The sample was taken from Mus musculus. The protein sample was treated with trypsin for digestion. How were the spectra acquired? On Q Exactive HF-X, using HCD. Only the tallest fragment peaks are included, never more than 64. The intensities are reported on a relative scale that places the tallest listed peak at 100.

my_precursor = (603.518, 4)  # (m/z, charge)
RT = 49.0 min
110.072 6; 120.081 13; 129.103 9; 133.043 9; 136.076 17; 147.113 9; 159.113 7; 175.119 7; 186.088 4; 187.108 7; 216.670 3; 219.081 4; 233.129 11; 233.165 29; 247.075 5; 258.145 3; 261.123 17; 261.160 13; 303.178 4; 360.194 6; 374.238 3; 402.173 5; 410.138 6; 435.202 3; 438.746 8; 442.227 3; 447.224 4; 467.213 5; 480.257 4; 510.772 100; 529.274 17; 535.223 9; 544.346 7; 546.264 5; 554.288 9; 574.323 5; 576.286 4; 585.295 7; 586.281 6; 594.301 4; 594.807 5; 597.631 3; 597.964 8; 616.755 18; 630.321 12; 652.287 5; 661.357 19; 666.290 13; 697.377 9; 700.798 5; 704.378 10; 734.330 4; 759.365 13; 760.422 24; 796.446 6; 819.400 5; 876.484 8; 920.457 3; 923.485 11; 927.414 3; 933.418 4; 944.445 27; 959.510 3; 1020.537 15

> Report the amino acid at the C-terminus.
K = lysine.

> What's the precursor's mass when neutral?
The expression (m/z − 1.00728) × 4 evaluates to 2410.043 Da.

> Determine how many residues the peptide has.
Residue count: 19.

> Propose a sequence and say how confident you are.
* DHHRHPEC[Carbamidomethyl]YVC[Carbamidomethyl]TDC[Carbamidomethyl]GINLK - 99%

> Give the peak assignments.
147.11 y1, 374.24 y3, 544.35 y5, 704.38 y6, 819.40 y7, 920.46 y8, 535.22 b8^2, 616.76 b9^2, 666.29 b10^2, 129.10 y1-18, 110.07 Imm-H, 133.04 Imm-C(cam), 136.08 Imm-Y
Looks chimeric with: DMYVNTIGHR (2+), giving 175.12 y1, 247.08 b2, 410.14 b3, 697.38 y6, 796.45 y7, 959.51 y8